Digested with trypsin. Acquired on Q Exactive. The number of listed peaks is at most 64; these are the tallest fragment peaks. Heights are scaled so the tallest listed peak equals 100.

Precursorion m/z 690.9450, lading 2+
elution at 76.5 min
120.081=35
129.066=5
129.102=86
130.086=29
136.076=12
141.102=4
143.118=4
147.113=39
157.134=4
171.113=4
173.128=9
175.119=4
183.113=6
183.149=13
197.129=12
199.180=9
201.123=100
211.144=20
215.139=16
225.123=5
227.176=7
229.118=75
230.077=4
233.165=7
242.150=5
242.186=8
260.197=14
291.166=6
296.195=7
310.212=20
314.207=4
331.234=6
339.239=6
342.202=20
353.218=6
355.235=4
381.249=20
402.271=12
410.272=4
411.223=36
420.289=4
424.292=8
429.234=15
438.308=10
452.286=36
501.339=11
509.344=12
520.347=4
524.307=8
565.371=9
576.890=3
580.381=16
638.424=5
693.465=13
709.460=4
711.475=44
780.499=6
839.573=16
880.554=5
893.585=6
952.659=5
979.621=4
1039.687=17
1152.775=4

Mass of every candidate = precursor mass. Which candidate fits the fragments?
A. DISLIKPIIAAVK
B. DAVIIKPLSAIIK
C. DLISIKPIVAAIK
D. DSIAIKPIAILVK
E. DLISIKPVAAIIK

Option C, DLISIKPIVAAIK. b and y ions that find a matching peak: 11 for A, 2 for B, 18 for C, 1 for D and 13 for E.

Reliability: 99%
Peak assignments: 129.10 [y1-H2O] | 130.09 [y1-NH3] | 143.12 [internal-VA-CO] | 147.11 [y1] | 171.11 [internal-VA] | 183.15 [internal-PI-CO] | 199.18 [internal-LI-CO] | 201.12 [a2] | 211.14 [internal-PI] | 227.18 [internal-LI] | 229.12 [b2] | 242.15 [internal-VAA] | 242.19 [y2-H2O] | 260.20 [y2] | 310.21 [internal-PIV] | 314.21 [a3] | 331.23 [y3] | 339.24 [internal-IKP] | 342.20 [b3] | 355.24 [internal-IVAA] | 381.25 [internal-PIVA] | 402.27 [y4] | 411.22 [b4-H2O] | 420.29 [y8^2+] | 429.23 [b4] | 438.31 [internal-KPIV] | 452.29 [internal-PIVAA] | 501.34 [y5] | 520.35 [y10^2+] | 524.31 [b5-H2O] | 565.37 [internal-PIVAAI] | 576.89 [y11^2+] | 711.48 [y7] | 839.57 [y8] | 880.55 [b8] | 952.66 [y9] | 979.62 [b9] | 1039.69 [y10] | 1152.78 [y11]